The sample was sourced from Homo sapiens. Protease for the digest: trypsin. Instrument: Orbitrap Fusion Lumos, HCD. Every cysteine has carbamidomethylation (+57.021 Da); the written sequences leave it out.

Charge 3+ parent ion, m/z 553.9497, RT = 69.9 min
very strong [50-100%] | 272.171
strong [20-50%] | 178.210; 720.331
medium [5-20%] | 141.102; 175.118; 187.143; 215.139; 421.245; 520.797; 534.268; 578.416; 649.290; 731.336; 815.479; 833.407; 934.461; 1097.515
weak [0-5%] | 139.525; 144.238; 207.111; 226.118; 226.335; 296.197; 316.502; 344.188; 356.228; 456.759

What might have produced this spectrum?
APDSLK(gg)TLADFDPR (almost certain)

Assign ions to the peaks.
175.12,y1
272.17,y2
534.27,y4
649.29,y5
720.33,y6
833.41,y7
934.46,y8
141.10,a2
187.14,TL-CO internal
215.14,TL internal
356.23,LK(gg) internal

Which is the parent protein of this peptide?
Ephrin type-A receptor 2 (EPHA2, P29317), residues 877 to 890.

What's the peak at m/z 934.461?
Ion: y8. m/z: 934.461. Corresponds to the last 8 residues (TLADFDPR), charge 1+.

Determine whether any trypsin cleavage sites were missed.
No, none.

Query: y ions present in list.
y1, y2, y4, y5, y6, y7 and y8.